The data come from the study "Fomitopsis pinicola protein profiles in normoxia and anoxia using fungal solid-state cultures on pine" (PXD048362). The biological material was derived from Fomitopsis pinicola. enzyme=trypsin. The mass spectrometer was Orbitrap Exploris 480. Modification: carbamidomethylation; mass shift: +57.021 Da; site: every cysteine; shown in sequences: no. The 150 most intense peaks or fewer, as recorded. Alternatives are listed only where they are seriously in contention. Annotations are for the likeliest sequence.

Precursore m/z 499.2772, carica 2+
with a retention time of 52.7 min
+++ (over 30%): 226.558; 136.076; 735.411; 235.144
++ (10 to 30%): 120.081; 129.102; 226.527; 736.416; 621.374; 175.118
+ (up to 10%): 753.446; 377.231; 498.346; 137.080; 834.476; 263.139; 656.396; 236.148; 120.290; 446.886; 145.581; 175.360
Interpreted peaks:
175.118	y1
621.374	y5
735.411	y6
834.476	y7
263.139	b2
235.144	a2
136.076	Imm-Y
137.080	Imm-Y M+1
236.148	a2 M+1
736.416	y6 M+1
Plausible peptides:
  YVNYLLGR, very high, 98%
Calculated monoisotopic mass: 996.5393 Da | Precursor error: +0.6 ppm | Bond coverage: 4 of 7 | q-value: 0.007 | Protein: FAD dependent oxidoreductase domain-containing protein (FOMPIDRAFT_1169055, S8DUY4)